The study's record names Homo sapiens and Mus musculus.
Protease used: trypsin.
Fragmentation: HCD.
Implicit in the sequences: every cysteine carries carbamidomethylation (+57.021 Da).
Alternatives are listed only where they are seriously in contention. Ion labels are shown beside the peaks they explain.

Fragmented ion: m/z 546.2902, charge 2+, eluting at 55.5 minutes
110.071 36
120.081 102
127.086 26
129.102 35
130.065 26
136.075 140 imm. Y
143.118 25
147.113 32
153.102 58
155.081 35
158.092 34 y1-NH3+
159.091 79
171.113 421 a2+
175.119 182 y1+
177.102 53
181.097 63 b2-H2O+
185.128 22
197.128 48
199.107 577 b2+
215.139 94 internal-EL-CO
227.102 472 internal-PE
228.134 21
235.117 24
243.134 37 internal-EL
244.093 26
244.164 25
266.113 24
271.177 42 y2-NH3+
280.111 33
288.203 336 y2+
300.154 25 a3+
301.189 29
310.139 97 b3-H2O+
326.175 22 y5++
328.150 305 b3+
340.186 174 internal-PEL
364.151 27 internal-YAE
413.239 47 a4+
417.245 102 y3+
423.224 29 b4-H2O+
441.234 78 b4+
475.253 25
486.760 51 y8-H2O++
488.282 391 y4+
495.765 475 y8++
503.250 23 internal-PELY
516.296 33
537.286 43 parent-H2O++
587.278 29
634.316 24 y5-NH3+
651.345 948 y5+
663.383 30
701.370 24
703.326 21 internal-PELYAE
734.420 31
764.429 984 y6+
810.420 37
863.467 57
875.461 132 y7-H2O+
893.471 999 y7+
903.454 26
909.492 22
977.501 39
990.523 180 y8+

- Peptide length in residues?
  9 residues long.

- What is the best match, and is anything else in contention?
  1. TPELYAELR | 0.99

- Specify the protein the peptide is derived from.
  Creatine kinase B-type (CKB, P12277, Homo sapiens), residues 35 to 43 (not unique: other genes encoding it, 1).

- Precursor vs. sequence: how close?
  The calculated m/z equals 546.2902; accordingly, the error equals 0.0 ppm.

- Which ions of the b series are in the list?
  b2, b3 and b4.

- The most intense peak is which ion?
  The annotation at m/z 893.471 is y7+, which stands for the last 7 residues (ELYAELR), charge 1+.